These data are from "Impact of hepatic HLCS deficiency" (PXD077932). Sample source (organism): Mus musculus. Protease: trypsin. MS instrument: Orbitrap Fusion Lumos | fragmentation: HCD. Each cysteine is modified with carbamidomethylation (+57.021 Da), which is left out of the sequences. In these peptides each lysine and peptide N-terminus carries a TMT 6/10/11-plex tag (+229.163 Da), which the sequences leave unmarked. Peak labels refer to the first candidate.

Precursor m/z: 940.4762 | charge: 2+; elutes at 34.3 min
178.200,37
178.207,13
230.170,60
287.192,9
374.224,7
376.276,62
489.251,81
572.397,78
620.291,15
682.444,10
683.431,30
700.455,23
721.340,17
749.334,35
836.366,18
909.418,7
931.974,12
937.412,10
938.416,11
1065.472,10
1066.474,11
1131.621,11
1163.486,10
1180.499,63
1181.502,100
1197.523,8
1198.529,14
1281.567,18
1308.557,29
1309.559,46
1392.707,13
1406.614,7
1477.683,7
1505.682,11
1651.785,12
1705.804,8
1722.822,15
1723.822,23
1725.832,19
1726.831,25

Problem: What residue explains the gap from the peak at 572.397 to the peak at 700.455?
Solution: The interval measures 128.058 and matches glutamine (Q), residue mass 128.059.

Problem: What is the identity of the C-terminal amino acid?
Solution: K = lysine.

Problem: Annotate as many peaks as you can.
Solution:
b3: 489.251
y3: 572.397
b9: 1180.499
y1: 376.276
cleaved tag: 230.170
b10 iso1: 1309.559
b5: 749.334
y4-NH3: 683.431
b10: 1308.557
y4: 700.455
b6: 836.366
a5: 721.340
b4: 620.291
b8 iso1: 1066.474
b7 iso1: 938.416
y8: 1131.621
b8: 1065.472
y4-H2O: 682.444
b7: 937.412
b1: 287.192
b2: 374.224
a7: 909.418

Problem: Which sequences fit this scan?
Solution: GSDMESTQDQPVK
Confidence: confident, 99%

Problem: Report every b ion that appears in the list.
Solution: b1, b2, b3, b4, b5, b6, b7, b8, b9 and b10.

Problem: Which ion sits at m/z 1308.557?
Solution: Peak m/z 1308.557 -> b10: the first 10 residues (GSDMESTQDQ), charge 1+.